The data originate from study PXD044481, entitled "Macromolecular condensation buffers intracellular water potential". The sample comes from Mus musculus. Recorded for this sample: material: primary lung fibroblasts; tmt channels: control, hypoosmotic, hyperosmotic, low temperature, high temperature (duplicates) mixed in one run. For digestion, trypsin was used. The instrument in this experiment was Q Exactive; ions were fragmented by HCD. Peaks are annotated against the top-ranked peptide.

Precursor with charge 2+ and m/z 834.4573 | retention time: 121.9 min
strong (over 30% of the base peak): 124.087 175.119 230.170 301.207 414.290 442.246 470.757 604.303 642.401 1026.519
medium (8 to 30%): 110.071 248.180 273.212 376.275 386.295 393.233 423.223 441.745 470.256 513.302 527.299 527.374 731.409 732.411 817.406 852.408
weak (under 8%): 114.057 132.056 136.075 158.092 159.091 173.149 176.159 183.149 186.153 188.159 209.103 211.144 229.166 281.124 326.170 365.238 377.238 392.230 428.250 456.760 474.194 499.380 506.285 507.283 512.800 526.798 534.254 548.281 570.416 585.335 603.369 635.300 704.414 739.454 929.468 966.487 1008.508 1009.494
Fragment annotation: 175.12: y1+, 604.30: y5+, 929.47: y8+, 1026.52: y9+, 301.21: b1+, 414.29: b2+, 527.37: b3+, 642.40: b4+, 739.45: b5+, 158.09: y1-NH3+, 474.19: y4-NH3+, 1008.51: y9-H2O+, 1009.49: y9-NH3+, 273.21: a1+, 386.30: a2+, 499.38: a3+, 183.15: int. PL-CO, 211.14: int. PL, 326.17: int. LDP, 423.22: int. LDPP, 230.17: cleaved tag
Peptide matches: {"[+229.1629]-ALLDPPLDLNSDR": "near certain, 99%"}
Mods: a TMT 6/10/11-plex tag on the N-terminus
Chemical formula: C70[13C]4H123N18[15N]O24
Theoretical neutral mass: 1666.9093 Da
Mass error: -5.5 ppm
Explained intensity: 54%
Bonds covered: 7 of 12
Species: Mus musculus